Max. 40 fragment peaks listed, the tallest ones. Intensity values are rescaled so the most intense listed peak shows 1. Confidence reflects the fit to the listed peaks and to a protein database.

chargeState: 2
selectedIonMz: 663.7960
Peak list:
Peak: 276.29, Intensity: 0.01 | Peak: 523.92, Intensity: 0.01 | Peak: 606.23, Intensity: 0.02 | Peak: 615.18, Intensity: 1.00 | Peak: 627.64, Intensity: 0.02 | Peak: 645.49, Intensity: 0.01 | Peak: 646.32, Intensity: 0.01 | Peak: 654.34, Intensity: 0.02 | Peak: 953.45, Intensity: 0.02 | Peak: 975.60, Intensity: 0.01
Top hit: unknown

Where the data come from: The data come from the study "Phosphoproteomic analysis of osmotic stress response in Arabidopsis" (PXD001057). Sample from Arabidopsis thaliana. Experimental condition: strain: Columbia-0; genotype: wild type; time: 10 d growth, 5 min treatment; medium: modified Murashige and Skoog liquid medium with 1% sucrose; extract: soluble fraction, phosphopeptides enriched by TiO2; fraction: SCX fraction 5. MS instrument: LTQ Orbitrap. Fragment masses are of low resolution, good to about 0.5 m/z.